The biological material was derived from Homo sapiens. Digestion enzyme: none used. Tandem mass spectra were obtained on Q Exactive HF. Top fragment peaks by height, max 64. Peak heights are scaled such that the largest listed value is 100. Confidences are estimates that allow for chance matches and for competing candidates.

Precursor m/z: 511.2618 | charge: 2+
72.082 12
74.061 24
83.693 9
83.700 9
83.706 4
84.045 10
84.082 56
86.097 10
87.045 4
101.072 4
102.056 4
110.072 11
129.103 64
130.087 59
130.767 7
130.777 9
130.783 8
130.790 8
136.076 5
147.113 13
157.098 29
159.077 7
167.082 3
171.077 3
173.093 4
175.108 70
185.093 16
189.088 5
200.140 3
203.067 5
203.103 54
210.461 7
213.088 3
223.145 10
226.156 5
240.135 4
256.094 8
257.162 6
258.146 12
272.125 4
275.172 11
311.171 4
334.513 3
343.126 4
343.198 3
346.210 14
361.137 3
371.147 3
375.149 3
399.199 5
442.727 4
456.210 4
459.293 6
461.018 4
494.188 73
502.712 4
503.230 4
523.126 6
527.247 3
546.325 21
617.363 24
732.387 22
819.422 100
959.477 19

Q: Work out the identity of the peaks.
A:
819.422  y8+
175.108  a2+
129.103  y1-H2O+
130.087  y1-NH3+
84.082  K-NH3 immonium
203.103  b2+
74.061  a1+
617.363  y6+
732.387  y7+
546.325  y5+
185.093  b2-H2O+
346.210  y3+
147.113  y1+
258.146  y2-NH3+
275.172  y2+
84.045  Q-NH3 immonium
86.097  L/I immonium
159.077  int(AS)
257.162  y2-H2O+
459.293  y4+
203.067  int(SD)
189.088  int(TS)
272.125  b3-H2O+
101.072  Q immonium
343.198  int(ASLA)
171.077  int(TS-H2O)
361.137  int(SDAS)
375.149  int(TSDA)

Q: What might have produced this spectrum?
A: TTSDASLAQK
Conf.: 99%

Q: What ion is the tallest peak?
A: The ion y8+ gives the peak at m/z 819.422; it corresponds to the last 8 residues (SDASLAQK), charge 1+.

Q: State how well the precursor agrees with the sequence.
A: theoretical_mz=511.2617; error=+0.3 ppm.